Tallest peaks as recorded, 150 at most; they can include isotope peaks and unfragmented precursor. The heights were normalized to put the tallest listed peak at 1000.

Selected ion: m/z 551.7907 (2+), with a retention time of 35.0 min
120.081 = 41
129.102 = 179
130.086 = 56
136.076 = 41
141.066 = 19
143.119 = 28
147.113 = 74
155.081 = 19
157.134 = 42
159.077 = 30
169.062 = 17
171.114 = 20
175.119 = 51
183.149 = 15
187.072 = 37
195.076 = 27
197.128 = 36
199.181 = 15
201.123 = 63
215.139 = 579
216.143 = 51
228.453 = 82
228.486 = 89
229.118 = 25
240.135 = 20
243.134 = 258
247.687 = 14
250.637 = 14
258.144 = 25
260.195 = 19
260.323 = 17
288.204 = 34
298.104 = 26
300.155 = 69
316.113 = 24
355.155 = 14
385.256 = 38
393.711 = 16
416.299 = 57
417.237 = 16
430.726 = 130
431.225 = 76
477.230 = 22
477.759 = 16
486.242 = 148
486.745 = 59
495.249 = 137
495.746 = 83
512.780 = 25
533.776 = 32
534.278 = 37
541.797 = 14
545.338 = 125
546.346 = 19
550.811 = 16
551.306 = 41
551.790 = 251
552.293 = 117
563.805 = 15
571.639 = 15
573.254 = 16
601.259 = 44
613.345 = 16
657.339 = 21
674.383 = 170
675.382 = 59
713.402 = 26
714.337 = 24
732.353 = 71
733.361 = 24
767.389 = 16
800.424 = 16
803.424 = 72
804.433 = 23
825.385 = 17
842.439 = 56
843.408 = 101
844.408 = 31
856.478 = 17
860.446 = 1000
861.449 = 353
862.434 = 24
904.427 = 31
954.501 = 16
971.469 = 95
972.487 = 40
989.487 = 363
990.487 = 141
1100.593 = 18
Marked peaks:
mz,ion
129.10,y1-H2O+
130.09,y1-NH3+
147.11,y1+
159.08,EG-CO internal
169.06,EG-H2O internal
187.07,EG internal
215.14,a2+
216.14,a2+ M+1
243.13,b2+
260.20,y2+
298.10,EGE-H2O internal
300.16,b3+
316.11,EGE internal
416.30,y3+
430.73,y7++
431.23,y7++ M+1
486.24,y8-H2O++
486.75,y8-H2O++ M+1
495.25,y8++
495.75,y8++ M+1
545.34,y4+
546.35,y4+ M+1
551.79,prec++
552.29,prec++ M+1
674.38,y5+
675.38,y5+ M+1
803.42,y6+
804.43,y6+ M+1
842.44,y7-H2O+
860.45,y7+
861.45,y7+ M+1
971.47,y8-H2O+
989.49,y8+
990.49,y8+ M+1
Proposed sequence: LEGEEERLK - near certain, 99%
Molecular formula: C46H79N13O18 | Error: +0.2 ppm | Share of listed intensity explained: 75% | Backbone bonds with an ion: 8 of 8 | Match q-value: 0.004 | Observed mass: 1101.567 Da | Cleavage: one end was not made by the enzyme

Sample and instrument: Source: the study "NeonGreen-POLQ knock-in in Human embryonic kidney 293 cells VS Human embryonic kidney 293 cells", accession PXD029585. Species sampled: Homo sapiens. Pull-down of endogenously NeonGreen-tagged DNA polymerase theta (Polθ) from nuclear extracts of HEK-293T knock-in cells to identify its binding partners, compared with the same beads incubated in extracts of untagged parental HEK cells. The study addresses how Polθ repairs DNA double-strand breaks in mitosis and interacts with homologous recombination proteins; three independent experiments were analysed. Recorded for this sample: strain: HEK-293T; material: nuclear extract; extract: mNeonGreen-Trap immunoprecipitation. The sample was digested using trypsin. MS/MS on Orbitrap Exploris 480, fragmentation by HCD.